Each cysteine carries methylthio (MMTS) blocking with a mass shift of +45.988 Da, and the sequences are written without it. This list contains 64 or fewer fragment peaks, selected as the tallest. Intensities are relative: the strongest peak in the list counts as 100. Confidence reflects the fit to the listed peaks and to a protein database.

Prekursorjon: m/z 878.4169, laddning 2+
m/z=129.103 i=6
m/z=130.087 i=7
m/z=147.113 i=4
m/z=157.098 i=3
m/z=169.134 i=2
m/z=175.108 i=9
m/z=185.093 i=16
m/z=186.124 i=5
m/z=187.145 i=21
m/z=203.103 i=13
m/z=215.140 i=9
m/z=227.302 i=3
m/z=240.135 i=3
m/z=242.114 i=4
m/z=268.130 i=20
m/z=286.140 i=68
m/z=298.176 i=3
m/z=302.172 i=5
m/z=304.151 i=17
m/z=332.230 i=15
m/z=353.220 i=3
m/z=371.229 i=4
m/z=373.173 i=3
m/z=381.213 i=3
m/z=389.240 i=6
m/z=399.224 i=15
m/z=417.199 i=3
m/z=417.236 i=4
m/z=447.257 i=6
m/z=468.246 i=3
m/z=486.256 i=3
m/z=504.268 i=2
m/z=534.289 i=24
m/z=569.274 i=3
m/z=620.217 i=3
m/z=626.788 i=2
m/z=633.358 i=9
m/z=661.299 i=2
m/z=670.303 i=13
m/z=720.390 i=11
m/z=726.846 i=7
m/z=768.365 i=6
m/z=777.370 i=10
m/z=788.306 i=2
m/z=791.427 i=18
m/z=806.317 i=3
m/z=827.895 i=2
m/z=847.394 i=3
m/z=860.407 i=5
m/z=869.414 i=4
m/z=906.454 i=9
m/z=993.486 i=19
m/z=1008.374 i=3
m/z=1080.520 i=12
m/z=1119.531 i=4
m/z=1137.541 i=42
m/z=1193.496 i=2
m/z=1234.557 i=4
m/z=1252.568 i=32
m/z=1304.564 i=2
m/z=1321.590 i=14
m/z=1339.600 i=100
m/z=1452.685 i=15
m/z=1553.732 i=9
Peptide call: TTTISDGSSDASVSDGKK (0.99)
Monoisotopic mass: 1754.8170 Da
Error: +1.3 ppm
Cleavages seen: 16 of 17
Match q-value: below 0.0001
Cleavage: one end was not made by the enzyme
Residues whose order the peaks leave open: G16-K17
Assignments: 129.10 -> y1-H2O; 130.09 -> y1-NH3; 147.11 -> y1; 175.11 -> a2; 185.09 -> b2-H2O; 186.12 -> internal GK; 187.15 -> internal TI-CO; 203.10 -> b2; 215.14 -> internal TI; 286.14 -> b3-H2O; 302.17 -> internal TIS; 304.15 -> b3; 332.23 -> y3; 373.17 -> internal ISDG; 389.24 -> a4; 399.22 -> b4-H2O; 417.20 -> internal TISD; 417.24 -> b4; 447.26 -> y4; 486.26 -> b5-H2O; 504.27 -> b5; 534.29 -> y5; 569.27 -> y12++; 626.79 -> y13++; 633.36 -> y6; 661.30 -> y14-H2O++; 670.30 -> y14++; 720.39 -> y7; 726.85 -> y15++; 768.37 -> y16-H2O++; 777.37 -> y16++; 791.43 -> y8; 827.90 -> y17++; 869.41 -> prec-H2O++; 906.45 -> y9; 993.49 -> y10; 1080.52 -> y11; 1119.53 -> y12-H2O; 1137.54 -> y12; 1234.56 -> y13-H2O; 1252.57 -> y13; 1321.59 -> y14-H2O; 1339.60 -> y14; 1452.69 -> y15; 1553.73 -> y16

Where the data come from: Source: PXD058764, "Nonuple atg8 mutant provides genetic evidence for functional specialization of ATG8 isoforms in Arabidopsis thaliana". organism=Arabidopsis thaliana. The proteins were cleaved with trypsin. The mass spectrometer used was Orbitrap Exploris 480, with HCD as the fragmentation method.